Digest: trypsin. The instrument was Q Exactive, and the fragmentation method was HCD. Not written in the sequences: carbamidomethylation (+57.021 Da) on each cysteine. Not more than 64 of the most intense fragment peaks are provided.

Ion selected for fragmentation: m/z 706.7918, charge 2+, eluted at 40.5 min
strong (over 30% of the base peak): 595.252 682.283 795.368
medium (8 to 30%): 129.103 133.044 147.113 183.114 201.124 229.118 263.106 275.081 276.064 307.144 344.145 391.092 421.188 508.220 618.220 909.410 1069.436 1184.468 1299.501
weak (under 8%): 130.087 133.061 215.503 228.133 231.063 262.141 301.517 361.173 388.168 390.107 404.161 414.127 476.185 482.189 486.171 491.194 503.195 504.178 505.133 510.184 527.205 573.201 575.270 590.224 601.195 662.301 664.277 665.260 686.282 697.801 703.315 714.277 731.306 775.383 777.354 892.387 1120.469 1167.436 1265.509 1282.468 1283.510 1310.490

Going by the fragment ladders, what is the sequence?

Precursor at m/z 706.7918 and 2+, hence neutral mass 1411.569 Da.

y series, C-terminal residue first, counted from water plus a proton (19.018):
y1 147.113: +128.095 = K
y2 307.144: +160.031 = C(+57.02)
y3 421.188: +114.044 = N
y4 508.220: +87.032 = S
y5 595.252: +87.032 = S
y6 682.283: +87.031 = S
y7 795.368: +113.085 = L/I
y8 909.410: +114.042 = N
y9 1069.436: +160.026 = C(+57.02)
y10 1184.468: +115.032 = D
y11 1299.501: +115.033 = D
Step from the last y ion to MH+: 113.08 = L/I

Take a proton (1.007) as the start and read the b series from the N-terminus:
b2 229.118: +228.111 = tentatively D + L/I, or E + V, or M + P, order unknown
b3 344.145: +115.027 = D
b4 504.178: +160.033 = C(+57.02)
b5 618.220: +114.042 = N
b6 731.306: +113.086 = L/I

LDDCNLSSSNCK matches; calculated mass 1411.571 Da. Telling L from I takes more than these masses.

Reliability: 0.99
Annotation:
m/z 129.103: y1-H2O+
m/z 130.087: y1-NH3+
m/z 133.044: imm(C(cam))
m/z 147.113: y1+
m/z 201.124: a2+
m/z 228.133: internal NL
m/z 229.118: b2+
m/z 231.063: internal DD
m/z 275.081: internal CN
m/z 276.064: internal DC
m/z 307.144: y2+
m/z 344.145: b3+
m/z 388.168: internal CNL
m/z 390.107: internal DCN
m/z 391.092: internal DDC
m/z 404.161: y3-NH3+
m/z 421.188: y3+
m/z 476.185: a4+
m/z 486.171: b4-H2O+
m/z 491.194: y4-NH3+
m/z 503.195: internal DCNL
m/z 504.178: b4+
m/z 505.133: internal DDCN
m/z 508.220: y4+
m/z 590.224: a5+
m/z 595.252: y5+
m/z 601.195: b5-NH3+
m/z 618.220: b5+
m/z 664.277: y6-H2O+
m/z 665.260: y6-NH3+
m/z 682.283: y6+
m/z 714.277: b6-NH3+
m/z 731.306: b6+
m/z 777.354: y7-H2O+
m/z 795.368: y7+
m/z 892.387: y8-NH3+
m/z 909.410: y8+
m/z 1069.436: y9+
m/z 1167.436: y10-NH3+
m/z 1184.468: y10+
m/z 1282.468: y11-NH3+
m/z 1299.501: y11+
Likely co-fragmented peptide: KYDDDISPSEDK, 2+, precursor 706.31. Ions: y2+ 262.141, y5+ 575.270, y6+ 662.301, y7+ 775.383, y10+ 1120.469